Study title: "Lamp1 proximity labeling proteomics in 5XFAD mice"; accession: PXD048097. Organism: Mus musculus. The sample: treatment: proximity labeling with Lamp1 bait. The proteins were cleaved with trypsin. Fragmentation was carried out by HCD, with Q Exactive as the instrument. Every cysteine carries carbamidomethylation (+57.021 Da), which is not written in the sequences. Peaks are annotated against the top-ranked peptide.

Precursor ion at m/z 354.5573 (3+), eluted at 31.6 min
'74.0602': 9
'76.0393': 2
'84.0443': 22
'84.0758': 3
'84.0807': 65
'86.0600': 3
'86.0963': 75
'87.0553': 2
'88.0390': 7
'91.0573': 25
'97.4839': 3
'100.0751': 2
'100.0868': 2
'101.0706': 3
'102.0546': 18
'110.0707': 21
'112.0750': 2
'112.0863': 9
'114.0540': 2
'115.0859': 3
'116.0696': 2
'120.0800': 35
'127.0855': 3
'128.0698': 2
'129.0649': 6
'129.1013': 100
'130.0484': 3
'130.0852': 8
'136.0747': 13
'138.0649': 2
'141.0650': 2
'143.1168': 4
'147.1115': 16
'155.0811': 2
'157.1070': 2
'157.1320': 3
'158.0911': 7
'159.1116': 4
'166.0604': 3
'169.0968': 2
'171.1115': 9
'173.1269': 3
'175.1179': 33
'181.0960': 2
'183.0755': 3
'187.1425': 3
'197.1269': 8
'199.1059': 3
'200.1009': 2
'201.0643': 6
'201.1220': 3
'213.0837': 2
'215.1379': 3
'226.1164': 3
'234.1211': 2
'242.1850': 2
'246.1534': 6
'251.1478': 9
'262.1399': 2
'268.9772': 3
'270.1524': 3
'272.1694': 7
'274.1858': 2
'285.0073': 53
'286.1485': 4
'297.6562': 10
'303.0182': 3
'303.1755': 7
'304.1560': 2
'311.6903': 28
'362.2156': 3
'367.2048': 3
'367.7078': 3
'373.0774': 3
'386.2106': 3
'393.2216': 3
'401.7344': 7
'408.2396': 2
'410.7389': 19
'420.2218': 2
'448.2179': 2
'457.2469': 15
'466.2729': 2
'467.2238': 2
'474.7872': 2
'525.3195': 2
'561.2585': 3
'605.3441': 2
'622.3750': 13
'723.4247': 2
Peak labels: 175.12 y1, 272.17 y2, 525.32 y4, 622.38 y5, 311.69 y5^2, 723.42 y6, 362.22 y6^2, 410.74 y7^2, 474.79 y8^2, 242.19 b2, 157.11 y1-H2O, 158.09 y1-NH3, 605.34 y5-NH3, 303.18 y5-NH3^2, 401.73 y7-H2O^2, 466.27 y8-NH3^2, 74.06 imm(T), 84.08 imm(K-NH3), 86.10 imm(L/I), 112.09 imm(R-NH3)
Proposed sequence: LKPTPPRPR - 0.99
PTMs: none | Formula: C48H84N16O11 | Calculated monoisotopic mass: 1060.6505 Da | Source protein: Protein spire homolog 1 (Spire1, Q52KF3) | Location: 201-209 | Species: Mus musculus | Stretches of unproven order: P6-R7